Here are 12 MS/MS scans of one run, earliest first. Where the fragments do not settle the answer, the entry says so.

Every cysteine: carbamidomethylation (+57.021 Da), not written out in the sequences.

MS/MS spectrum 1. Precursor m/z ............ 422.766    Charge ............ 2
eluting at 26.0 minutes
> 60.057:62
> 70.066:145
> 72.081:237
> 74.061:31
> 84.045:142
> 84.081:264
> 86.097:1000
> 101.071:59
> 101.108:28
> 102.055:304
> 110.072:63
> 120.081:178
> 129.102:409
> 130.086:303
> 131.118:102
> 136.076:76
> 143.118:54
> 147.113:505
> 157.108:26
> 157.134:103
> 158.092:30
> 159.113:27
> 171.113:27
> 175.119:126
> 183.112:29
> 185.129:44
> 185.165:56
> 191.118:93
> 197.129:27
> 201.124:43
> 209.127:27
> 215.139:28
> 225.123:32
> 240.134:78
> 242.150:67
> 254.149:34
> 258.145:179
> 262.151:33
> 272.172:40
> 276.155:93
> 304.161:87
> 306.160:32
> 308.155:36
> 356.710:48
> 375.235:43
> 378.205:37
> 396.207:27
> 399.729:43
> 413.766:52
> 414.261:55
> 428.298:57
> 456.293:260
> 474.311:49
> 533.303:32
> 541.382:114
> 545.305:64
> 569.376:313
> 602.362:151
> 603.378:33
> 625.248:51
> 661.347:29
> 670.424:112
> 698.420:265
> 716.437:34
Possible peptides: {"RVSILEK": "80%", "something else": "20%"}
Fragment annotation: immonium V at 72.081, immonium E-H2O at 84.045, immonium K-NH3 at 84.081, immonium L/I at 86.097, immonium K at 101.108, immonium E at 102.055, y1-H2O at 129.102, y1-NH3 at 130.086, y1 at 147.113, int. SI-H2O at 183.112, int. SI at 201.124, y2-H2O at 258.145, y2 at 276.155, prec-H2O(2+) at 413.766, a4 at 428.298, b4 at 456.293, a5 at 541.382, b5 at 569.376, a6 at 670.424, b6 at 698.420

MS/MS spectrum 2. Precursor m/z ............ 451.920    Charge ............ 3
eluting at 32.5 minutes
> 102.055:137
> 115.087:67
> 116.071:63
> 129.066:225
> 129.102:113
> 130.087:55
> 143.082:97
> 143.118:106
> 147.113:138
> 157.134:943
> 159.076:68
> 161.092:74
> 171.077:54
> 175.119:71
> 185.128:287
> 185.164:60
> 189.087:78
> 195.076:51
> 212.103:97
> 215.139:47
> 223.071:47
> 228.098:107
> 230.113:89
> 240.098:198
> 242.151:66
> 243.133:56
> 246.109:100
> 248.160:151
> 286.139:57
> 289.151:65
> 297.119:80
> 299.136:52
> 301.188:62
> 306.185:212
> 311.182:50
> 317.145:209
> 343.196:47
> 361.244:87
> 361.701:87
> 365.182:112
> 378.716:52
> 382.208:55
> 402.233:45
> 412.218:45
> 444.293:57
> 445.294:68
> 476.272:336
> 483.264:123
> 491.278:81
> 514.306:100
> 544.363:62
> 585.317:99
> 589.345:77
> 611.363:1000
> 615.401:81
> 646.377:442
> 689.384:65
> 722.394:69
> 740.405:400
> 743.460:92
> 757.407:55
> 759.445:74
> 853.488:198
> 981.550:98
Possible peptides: {"ALSTGAIEPGRPGK": "99%"}
Share of listed intensity explained: 64%
Bonds covered: 8 of 13
Stretches of unproven order: A1-L2, S3-T4, G5-A6, G10-R11, P12-G13
Fragment annotation: immonium E at 102.055, int. GA at 129.066, y1-H2O at 129.102, y1-NH3 at 130.087, y1 at 147.113, a2 at 157.134, int. TG at 159.076, int. ST-CO at 161.092, int. ST-H2O at 171.077, b2 at 185.128, int. ST at 189.087, int. TGA-H2O at 212.103, int. IE-CO at 215.139, int. STG-H2O at 228.098, int. TGA at 230.113, int. GAI at 242.151, int. IE at 243.133, int. STG at 246.109, y3 at 301.188, y6(2+) at 306.185, int. PGR at 311.182, int. STGA at 317.145, int. TGAI at 343.196, y7-H2O(2+) at 361.701, b5-H2O at 412.218, y10(2+) at 491.278, y5 at 514.306, y12(2+) at 585.317, y6 at 611.363, y7-H2O at 722.394, y7 at 740.405, y8 at 853.488, y10 at 981.550

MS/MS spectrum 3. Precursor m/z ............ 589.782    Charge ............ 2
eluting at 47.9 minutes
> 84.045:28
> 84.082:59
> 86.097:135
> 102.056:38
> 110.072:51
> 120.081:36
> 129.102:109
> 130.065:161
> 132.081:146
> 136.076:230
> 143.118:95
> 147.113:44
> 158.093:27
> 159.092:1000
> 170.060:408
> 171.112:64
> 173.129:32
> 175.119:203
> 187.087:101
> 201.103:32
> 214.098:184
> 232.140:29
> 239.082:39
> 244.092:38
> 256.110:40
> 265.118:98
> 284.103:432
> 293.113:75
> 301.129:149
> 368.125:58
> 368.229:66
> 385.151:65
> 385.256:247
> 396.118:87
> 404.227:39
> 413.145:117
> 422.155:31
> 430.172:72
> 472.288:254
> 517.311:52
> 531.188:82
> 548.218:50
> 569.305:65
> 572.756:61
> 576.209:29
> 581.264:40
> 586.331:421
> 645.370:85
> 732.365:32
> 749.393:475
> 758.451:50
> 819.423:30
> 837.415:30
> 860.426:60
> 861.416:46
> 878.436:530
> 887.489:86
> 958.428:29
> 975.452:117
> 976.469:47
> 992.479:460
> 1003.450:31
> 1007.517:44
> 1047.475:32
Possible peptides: {"WNEYNSPLR": "99%"}
Share of listed intensity explained: 68%
Bonds covered: 7 of 8
Stretches of unproven order: P7-L8
Fragment annotation: immonium E-H2O at 84.045, immonium L/I at 86.097, immonium E at 102.056, immonium Y at 136.076, y1-NH3 at 158.093, immonium W at 159.092, y1 at 175.119, int. NE at 244.092, int. EY-CO at 265.118, b2-NH3 at 284.103, int. EY at 293.113, b2 at 301.129, y3-NH3 at 368.229, y3 at 385.256, b3-NH3 at 413.145, b3 at 430.172, y4 at 472.288, y5-NH3 at 569.305, b4-NH3 at 576.209, prec-NH3(2+) at 581.264, y5 at 586.331, y6-NH3 at 732.365, y6 at 749.393, y7-H2O at 860.426, y7-NH3 at 861.416, y7 at 878.436, y8-NH3 at 975.452, y8 at 992.479

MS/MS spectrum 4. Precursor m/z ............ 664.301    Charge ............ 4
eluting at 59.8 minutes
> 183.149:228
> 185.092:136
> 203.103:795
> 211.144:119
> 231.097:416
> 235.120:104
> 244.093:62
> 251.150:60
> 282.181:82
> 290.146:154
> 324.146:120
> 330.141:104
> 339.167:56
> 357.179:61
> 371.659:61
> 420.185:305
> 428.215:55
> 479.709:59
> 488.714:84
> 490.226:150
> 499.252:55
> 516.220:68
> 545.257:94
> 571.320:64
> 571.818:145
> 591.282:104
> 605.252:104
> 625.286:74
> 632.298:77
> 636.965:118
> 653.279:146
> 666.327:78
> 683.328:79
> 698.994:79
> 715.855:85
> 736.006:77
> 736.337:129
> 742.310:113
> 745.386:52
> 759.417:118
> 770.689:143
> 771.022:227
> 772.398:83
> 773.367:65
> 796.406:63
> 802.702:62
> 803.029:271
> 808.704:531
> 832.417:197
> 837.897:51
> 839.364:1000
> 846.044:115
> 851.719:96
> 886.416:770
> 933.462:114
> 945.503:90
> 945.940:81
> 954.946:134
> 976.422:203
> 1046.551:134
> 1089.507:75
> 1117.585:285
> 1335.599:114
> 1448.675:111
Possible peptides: {"TENSQWHPEDVLEIHPHDAEDR": "99%"}
Share of listed intensity explained: 69%
Bonds covered: 17 of 21
Stretches of unproven order: S4-Q5, L12-E13, A19-E20, D21-R22
Fragment annotation: a2 at 203.103, b2 at 231.097, int. HP at 235.120, int. EN at 244.093, int. IH at 251.150, y2 at 290.146, int. WH at 324.146, int. NSQ at 330.141, y6(2+) at 371.659, y7(2+) at 420.185, y8-H2O(2+) at 479.709, y8(2+) at 488.714, y4 at 490.226, int. NSQW at 516.220, y9(2+) at 545.257, y15(3+) at 591.282, y5 at 605.252, y16(3+) at 636.965, b11-H2O(2+) at 653.279, y11(2+) at 666.327, int. PEDVLE at 683.328, y17(3+) at 698.994, y12(2+) at 715.855, y6 at 742.310, y19(3+) at 770.689, y19(3+) iso1 at 771.022, y13(2+) at 773.367, y20(3+) at 808.704, y14(2+) at 837.897, y7 at 839.364, y21(3+) at 851.719, y15(2+) at 886.416, y16-H2O(2+) at 945.940, y16(2+) at 954.946, y8 at 976.422, y9 at 1089.507

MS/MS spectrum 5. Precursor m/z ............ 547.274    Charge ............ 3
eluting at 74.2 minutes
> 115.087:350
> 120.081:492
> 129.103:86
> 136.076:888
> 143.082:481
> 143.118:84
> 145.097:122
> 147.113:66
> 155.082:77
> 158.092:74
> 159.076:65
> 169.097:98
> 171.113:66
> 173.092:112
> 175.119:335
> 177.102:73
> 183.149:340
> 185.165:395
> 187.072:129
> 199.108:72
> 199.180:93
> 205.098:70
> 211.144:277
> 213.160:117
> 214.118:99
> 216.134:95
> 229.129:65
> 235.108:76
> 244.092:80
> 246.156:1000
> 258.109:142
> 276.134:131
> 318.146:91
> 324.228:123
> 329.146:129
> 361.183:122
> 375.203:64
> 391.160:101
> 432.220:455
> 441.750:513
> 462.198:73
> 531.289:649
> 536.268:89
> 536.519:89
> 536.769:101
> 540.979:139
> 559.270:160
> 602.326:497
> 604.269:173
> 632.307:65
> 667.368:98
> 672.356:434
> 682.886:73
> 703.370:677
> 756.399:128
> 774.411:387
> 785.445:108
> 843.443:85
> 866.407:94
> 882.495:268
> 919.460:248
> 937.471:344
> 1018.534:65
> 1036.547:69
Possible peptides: {"AAADAGFVYATAVADAR": "99%"}
Share of listed intensity explained: 69%
Bonds covered: 13 of 16
Stretches of unproven order: A5-F7
Fragment annotation: a2 at 115.087, immonium F at 120.081, immonium Y at 136.076, b2 at 143.082, int. AV-CO at 143.118, int. AT-CO at 145.097, int. AT-H2O at 155.082, y1-NH3 at 158.092, int. AD-CO at 159.076, int. AV at 171.113, int. AT at 173.092, y1 at 175.119, int. GF-CO at 177.102, int. AD at 187.072, int. GF at 205.098, b3 at 214.118, y2-NH3 at 229.129, int. YA at 235.108, int. DAG at 244.092, y2 at 246.156, int. AAD at 258.109, int. AGF at 276.134, b4 at 329.146, y3 at 361.183, int. AGFV at 375.203, int. DAGF at 391.160, y4 at 432.220, y5 at 531.289, y6 at 602.326, b7 at 604.269, y7 at 703.370, y8-H2O at 756.399, y8 at 774.411, b9 at 866.407, y9-H2O at 919.460, y9 at 937.471, y10-H2O at 1018.534, y10 at 1036.547

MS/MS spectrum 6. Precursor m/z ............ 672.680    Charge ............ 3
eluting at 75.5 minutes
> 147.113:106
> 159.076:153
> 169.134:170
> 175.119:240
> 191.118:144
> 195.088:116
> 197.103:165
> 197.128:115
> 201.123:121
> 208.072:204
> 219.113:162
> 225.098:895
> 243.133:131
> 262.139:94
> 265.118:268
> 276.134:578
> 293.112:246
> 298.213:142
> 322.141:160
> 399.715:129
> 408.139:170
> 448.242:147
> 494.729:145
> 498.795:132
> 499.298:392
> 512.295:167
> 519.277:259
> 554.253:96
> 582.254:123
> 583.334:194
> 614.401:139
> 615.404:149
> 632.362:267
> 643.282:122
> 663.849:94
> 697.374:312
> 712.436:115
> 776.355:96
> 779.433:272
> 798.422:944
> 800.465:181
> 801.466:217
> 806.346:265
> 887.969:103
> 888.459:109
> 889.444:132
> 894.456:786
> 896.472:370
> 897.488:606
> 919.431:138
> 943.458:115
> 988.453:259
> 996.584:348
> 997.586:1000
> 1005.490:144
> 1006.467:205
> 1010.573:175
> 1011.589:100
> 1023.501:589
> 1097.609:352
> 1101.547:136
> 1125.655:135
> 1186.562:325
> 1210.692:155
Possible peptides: {"SHPGTYYLSLVTNATHVR": "99%"}
Share of listed intensity explained: 40%
Bonds covered: 11 of 17
Stretches of unproven order: S1-H2, P3-Y6, T15-V17
Fragment annotation: y1 at 175.119, a2 at 197.103, b2 at 225.098, int. GTY at 322.141, y7(2+) at 399.715, b9-H2O(2+) at 494.729, y4 at 512.295, int. PGTYY at 582.254, y5 at 583.334, b6 at 643.282, y6 at 697.374, y7 at 798.422, b7 at 806.346, y16(2+) at 896.472, y8 at 897.488, b8 at 919.431, b9-H2O at 988.453, b9 at 1006.467, y9 at 1010.573, y10 at 1097.609, b10-H2O at 1101.547, y11 at 1210.692

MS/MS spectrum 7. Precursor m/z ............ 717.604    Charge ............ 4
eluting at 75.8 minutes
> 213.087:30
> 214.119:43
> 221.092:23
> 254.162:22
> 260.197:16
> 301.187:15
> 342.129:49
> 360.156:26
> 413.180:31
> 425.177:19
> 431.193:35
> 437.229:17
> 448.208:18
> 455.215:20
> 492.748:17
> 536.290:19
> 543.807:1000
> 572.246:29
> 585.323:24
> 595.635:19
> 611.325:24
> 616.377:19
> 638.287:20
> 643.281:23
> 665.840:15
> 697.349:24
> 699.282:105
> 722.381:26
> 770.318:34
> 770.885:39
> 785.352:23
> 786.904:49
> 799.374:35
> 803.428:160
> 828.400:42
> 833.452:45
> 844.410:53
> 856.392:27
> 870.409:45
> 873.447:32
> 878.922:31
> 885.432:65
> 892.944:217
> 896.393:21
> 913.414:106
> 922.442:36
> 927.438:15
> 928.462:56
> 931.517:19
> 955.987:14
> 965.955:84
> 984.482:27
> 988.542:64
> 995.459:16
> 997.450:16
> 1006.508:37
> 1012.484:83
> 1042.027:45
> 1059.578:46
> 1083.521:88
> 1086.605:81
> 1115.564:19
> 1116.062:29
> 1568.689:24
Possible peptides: {"NVTADHFAGVAPDEIEDPRPTAEFLR": "99%"}
Share of listed intensity explained: 70%
Bonds covered: 13 of 25
Stretches of unproven order: N1-V2, T3-H6, E16-D17, P18-R19, P20-R26
Fragment annotation: int. PD at 213.087, b2 at 214.119, int. PR at 254.162, int. PDE at 342.129, int. TADH at 425.177, b9-H2O(2+) at 448.208, int. PDEI at 455.215, y9(2+) at 543.807, y15(3+) at 595.635, b6 at 638.287, y11(2+) at 665.840, int. PDEIED at 699.282, y12(2+) at 722.381, b7 at 785.352, y13(2+) at 786.904, a8 at 828.400, y7 at 833.452, y14(2+) at 844.410, b8 at 856.392, y24(3+) at 885.432, y15(2+) at 892.944, b9-NH3 at 896.393, b9 at 913.414, y16(2+) at 928.462, b10-NH3 at 995.459, y18(2+) at 1006.508, b10 at 1012.484, y19(2+) at 1042.027, b11 at 1083.521, y9 at 1086.605, y20(2+) at 1115.564, y20(2+) iso1 at 1116.062

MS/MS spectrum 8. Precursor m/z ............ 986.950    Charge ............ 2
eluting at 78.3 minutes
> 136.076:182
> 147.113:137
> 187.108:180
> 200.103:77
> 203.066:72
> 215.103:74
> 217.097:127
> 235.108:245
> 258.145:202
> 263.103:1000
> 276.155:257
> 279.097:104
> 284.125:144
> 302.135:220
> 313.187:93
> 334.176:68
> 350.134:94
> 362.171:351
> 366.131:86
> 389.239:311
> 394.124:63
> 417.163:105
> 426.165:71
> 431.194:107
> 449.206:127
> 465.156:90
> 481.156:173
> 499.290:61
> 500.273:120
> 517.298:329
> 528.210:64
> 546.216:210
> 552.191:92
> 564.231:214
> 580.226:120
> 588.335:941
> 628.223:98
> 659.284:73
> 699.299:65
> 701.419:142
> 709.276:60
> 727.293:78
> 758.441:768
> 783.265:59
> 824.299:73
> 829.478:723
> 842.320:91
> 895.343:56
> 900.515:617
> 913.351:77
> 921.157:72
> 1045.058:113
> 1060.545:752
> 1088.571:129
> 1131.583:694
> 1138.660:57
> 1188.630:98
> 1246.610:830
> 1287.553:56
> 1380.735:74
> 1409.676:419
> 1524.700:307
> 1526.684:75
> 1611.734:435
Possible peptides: {"FDVSDYDACAAGIAQIEK": "99%"}
Share of listed intensity explained: 89%
Bonds covered: 16 of 17
Stretches of unproven order: F1-D2
Fragment annotation: immonium Y at 136.076, y1 at 147.113, int. VS at 187.108, int. AQ at 200.103, int. SD at 203.066, int. DV at 215.103, a2 at 235.108, y2-H2O at 258.145, b2 at 263.103, y2 at 276.155, int. DY at 279.097, int. DVS-H2O at 284.125, int. DVS at 302.135, int. IAQ at 313.187, a3 at 334.176, int. YDA at 350.134, b3 at 362.171, int. SDY at 366.131, y3 at 389.239, int. DYD at 394.124, int. DVSD at 417.163, b4-H2O at 431.194, b4 at 449.206, int. SDYD at 481.156, y4-H2O at 499.290, y4-NH3 at 500.273, y4 at 517.298, b5-H2O at 546.216, b5 at 564.231, y5 at 588.335, a6 at 699.299, y6 at 701.419, b6-H2O at 709.276, b6 at 727.293, y7 at 758.441, y8 at 829.478, b7 at 842.320, b8-H2O at 895.343, y9 at 900.515, b8 at 913.351, y10 at 1060.545, y11 at 1131.583, y12 at 1246.610, y13 at 1409.676, y14 at 1524.700, y15 at 1611.734

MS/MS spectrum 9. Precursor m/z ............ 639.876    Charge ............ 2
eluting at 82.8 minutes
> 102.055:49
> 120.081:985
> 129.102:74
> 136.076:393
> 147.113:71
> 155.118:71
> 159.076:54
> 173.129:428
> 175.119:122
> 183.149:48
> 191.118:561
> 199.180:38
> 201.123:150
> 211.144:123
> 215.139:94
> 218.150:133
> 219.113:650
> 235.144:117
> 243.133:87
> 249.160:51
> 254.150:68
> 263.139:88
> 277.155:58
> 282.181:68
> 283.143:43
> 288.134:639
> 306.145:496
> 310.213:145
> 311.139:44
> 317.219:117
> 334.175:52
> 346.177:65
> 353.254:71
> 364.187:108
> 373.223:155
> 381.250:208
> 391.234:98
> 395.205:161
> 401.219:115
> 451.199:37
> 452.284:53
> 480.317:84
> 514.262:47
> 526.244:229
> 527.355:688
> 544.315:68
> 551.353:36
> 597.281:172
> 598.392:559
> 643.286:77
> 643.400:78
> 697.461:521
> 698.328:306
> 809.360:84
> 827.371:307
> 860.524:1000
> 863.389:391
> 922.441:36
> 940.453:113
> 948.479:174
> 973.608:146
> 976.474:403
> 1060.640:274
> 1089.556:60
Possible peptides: {"FASIYVAPLVAK": "99%"}
Share of listed intensity explained: 67%
Bonds covered: 9 of 11
Stretches of unproven order: F1-A2, P8-L9
Fragment annotation: immonium F at 120.081, y1-H2O at 129.102, immonium Y at 136.076, y1 at 147.113, int. AS at 159.076, int. PL-CO at 183.149, a2 at 191.118, y2-NH3 at 201.123, int. PL at 211.144, y2 at 218.150, b2 at 219.113, int. YV-CO at 235.144, int. IY-CO at 249.160, int. YV at 263.139, int. IY at 277.155, int. APL at 282.181, b3-H2O at 288.134, b3 at 306.145, int. PLV at 310.213, y3 at 317.219, int. YVA at 334.175, int. SIY-H2O at 346.177, int. SIY at 364.187, int. VAPL at 381.250, b4-H2O at 401.219, y5 at 527.355, y6 at 598.392, y7 at 697.461, y8 at 860.524, y9 at 973.608, y10 at 1060.640
Likely also present: IREDEYGLLETAMGYR (3+, m/z 639.31): y1 at 175.119, y3 at 395.205, b4 at 514.262, y4 at 526.244, y5 at 597.281, y6 at 698.328, y7 at 827.371, b7 at 863.389, y8 at 940.453, b8 at 976.474, b9 at 1089.556

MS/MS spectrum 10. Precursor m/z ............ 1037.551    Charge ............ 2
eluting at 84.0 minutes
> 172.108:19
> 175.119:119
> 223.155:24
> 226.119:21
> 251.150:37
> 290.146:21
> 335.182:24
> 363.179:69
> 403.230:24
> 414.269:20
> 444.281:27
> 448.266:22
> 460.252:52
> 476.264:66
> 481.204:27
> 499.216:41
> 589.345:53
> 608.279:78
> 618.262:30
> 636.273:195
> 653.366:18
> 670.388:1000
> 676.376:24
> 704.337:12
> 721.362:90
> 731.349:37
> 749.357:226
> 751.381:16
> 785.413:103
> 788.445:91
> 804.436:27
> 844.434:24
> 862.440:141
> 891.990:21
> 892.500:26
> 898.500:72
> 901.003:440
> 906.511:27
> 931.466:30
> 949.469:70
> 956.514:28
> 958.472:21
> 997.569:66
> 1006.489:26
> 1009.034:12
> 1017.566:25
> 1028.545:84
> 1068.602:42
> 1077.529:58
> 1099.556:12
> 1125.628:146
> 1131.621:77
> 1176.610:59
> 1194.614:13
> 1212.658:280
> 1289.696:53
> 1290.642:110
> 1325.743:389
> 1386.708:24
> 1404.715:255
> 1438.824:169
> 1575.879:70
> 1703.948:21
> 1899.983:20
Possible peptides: {"GSEPGAHILSGAVIDPIGLDR": "99%"}
Share of listed intensity explained: 91%
Bonds covered: 18 of 20
Stretches of unproven order: S2-E3, G5-A6
Fragment annotation: y1 at 175.119, int. HI-CO at 223.155, int. PGA at 226.119, int. HI at 251.150, y2 at 290.146, int. PGAH at 363.179, y3 at 403.230, y4 at 460.252, int. PGAHI at 476.264, b6-H2O at 481.204, b6 at 499.216, int. PGAHIL at 589.345, a7 at 608.279, b7-H2O at 618.262, b7 at 636.273, y6-NH3 at 653.366, y6 at 670.388, a8 at 721.362, b8-H2O at 731.349, b8 at 749.357, b16(2+) at 751.381, y7 at 785.413, y15(2+) at 788.445, b9-H2O at 844.434, b9 at 862.440, y18-H2O(2+) at 891.990, y8 at 898.500, y18(2+) at 901.003, b10-H2O at 931.466, b10 at 949.469, y19-H2O(2+) at 956.514, y9 at 997.569, b11 at 1006.489, y20(2+) at 1009.034, prec-H2O(2+) at 1028.545, y10 at 1068.602, b12 at 1077.529, y11 at 1125.628, b13 at 1176.610, y12 at 1212.658, b14 at 1289.696, y13 at 1325.743, b15-H2O at 1386.708, b15 at 1404.715, y14 at 1438.824, y15 at 1575.879, y17 at 1703.948, b20 at 1899.983

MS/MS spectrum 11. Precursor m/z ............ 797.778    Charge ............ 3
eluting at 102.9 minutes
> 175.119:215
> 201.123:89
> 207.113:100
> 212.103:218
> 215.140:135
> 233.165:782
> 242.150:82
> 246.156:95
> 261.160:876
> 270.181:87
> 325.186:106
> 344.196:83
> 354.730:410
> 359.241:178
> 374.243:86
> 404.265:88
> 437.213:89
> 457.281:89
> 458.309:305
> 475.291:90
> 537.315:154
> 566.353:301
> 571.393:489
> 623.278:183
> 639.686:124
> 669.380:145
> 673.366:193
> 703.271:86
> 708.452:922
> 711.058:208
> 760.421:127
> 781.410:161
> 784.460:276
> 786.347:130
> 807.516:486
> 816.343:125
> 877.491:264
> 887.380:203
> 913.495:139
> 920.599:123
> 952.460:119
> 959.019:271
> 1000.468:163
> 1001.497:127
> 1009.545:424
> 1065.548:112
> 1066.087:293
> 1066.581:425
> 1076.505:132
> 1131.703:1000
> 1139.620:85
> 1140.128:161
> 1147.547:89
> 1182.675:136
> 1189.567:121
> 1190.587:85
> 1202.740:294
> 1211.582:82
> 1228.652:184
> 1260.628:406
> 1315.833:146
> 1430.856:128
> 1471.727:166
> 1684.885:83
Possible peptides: {"IFITYGEHDLAPNIVHLVLAR": "99%"}
Share of listed intensity explained: 77%
Bonds covered: 18 of 20
Stretches of unproven order: G6-E7, P12-N13
Fragment annotation: y1 at 175.119, int. PN at 212.103, int. IT at 215.140, a2 at 233.165, y2 at 246.156, b2 at 261.160, int. PNI at 325.186, y6(2+) at 354.730, y3 at 359.241, b3 at 374.243, y7(2+) at 404.265, int. HDLA at 437.213, b4-H2O at 457.281, y4 at 458.309, b4 at 475.291, y10(2+) at 566.353, y5 at 571.393, y18(3+) at 673.366, y6 at 708.452, y19(3+) at 711.058, y14(2+) at 784.460, y7 at 807.516, y16(2+) at 877.491, y8 at 920.599, y17(2+) at 959.019, y18(2+) at 1009.545, y19(2+) at 1066.087, y19(2+) iso1 at 1066.581, b9 at 1076.505, y10 at 1131.703, y20(2+) at 1139.620, y20(2+) iso1 at 1140.128, y11 at 1202.740, b11 at 1260.628, y12 at 1315.833, y13 at 1430.856, b13 at 1471.727

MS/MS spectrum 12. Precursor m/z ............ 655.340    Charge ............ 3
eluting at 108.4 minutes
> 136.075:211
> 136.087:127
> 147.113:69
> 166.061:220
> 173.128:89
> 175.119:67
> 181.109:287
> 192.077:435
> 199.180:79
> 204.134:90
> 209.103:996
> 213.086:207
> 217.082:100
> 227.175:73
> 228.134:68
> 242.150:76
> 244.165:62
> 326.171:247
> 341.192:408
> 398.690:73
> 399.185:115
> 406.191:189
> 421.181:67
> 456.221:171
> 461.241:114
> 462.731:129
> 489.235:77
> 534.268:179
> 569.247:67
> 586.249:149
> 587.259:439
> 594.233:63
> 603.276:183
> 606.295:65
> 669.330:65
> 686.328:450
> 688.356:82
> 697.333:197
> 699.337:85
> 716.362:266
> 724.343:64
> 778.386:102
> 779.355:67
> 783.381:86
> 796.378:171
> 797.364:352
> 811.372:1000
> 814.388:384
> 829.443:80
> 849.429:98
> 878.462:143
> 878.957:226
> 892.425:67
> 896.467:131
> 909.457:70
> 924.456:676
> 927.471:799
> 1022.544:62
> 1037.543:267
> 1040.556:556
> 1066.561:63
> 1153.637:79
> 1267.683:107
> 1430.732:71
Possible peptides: {"AHPDLYNILLQVMDHGK": "99%"}
Share of listed intensity explained: 83%
Bonds covered: 14 of 16
Stretches of unproven order: A1-H2, P3-D4
Fragment annotation: immonium Y at 136.075, y1 at 147.113, a2 at 181.109, int. IL-CO at 199.180, y2 at 204.134, b2 at 209.103, int. PD at 213.086, int. IL at 227.175, int. NI at 228.134, int. LQ at 242.150, int. PDL at 326.171, y3 at 341.192, y7-H2O(2+) at 398.690, y7-NH3(2+) at 399.185, b7(2+) at 406.191, b4 at 421.181, y4 at 456.221, b8(2+) at 462.731, int. PDLY at 489.235, b5 at 534.268, y5-H2O at 569.247, y5 at 587.259, int. PDLYN at 603.276, a6 at 669.330, y6 at 686.328, b6 at 697.333, int. PDLYNI at 716.362, a7 at 783.381, y7-H2O at 796.378, y7-NH3 at 797.364, b7 at 811.372, y7 at 814.388, y15(2+) at 878.462, y15(2+) iso1 at 878.957, a8 at 896.467, b16(2+) at 909.457, b8 at 924.456, y8 at 927.471, y9-H2O at 1022.544, b9 at 1037.543, y9 at 1040.556, y10 at 1153.637, y11 at 1267.683, y12 at 1430.732

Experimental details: Biological source: Methylocystis hydrogenophila. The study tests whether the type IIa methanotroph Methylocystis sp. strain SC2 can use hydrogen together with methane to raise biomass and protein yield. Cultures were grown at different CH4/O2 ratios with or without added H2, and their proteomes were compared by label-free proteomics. Sample details: strain: SC2; material: cells. Proteolysis was carried out with trypsin. Acquisition was done on Q Exactive.